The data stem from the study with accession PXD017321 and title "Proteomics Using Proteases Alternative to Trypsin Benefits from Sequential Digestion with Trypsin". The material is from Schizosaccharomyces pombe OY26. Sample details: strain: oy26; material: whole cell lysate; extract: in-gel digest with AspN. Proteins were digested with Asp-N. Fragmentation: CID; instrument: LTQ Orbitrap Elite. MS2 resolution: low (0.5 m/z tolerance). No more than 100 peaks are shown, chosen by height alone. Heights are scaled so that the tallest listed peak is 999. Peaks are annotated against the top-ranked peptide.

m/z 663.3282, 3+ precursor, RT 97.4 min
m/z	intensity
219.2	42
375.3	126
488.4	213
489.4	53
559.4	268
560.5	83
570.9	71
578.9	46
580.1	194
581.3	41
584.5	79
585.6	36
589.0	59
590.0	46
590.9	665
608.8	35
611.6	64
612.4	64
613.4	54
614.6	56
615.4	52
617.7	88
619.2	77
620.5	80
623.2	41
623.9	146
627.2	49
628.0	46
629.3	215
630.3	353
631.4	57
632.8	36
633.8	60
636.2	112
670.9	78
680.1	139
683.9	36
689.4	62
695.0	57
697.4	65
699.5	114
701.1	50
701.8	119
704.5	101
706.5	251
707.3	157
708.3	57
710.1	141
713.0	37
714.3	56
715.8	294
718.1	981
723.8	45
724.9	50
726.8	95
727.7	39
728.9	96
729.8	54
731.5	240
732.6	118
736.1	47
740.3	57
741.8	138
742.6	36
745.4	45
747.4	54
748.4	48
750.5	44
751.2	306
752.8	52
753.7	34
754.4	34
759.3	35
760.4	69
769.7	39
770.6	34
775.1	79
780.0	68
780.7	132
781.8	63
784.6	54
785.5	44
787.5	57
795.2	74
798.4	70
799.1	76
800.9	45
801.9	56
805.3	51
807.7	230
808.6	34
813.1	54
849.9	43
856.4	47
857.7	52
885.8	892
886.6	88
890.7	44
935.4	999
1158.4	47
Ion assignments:
219.2	y2 +VT
375.3	y3 +R
488.4	y4 +L
559.4	y5 +A
630.3	y6 +A
731.5	y7 +T
1158.4	b11
580.1	b11 2+
629.3	b12 2+ +V
680.1	b13 2+ +T
751.2	b15 2+ +AA
885.8	b17 2+ +LR
590.9	b17 3+
935.4	b18 2+ +V
623.9	b18 3+
612.4	y6-H2O
620.5	b12-H2O 2+
706.5	b14-H2O 2+
807.7	b16 2+ or y15-H2O 2+
489.4	y4 M+1
560.5	y5 M+1
631.4	y6 M+1
732.6	y7 M+1
Peptide call: DSPGHVDFSSEVTAALRVT
Confidence: very strong
Modified residues: none | Bond coverage: 8 of 18 | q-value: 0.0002 | Protein match: Elongation factor 2 (eft201, O14460) | Position in protein: 104-122 | Taxon: Schizosaccharomyces pombe | Residues the ladder does not order: D1-E11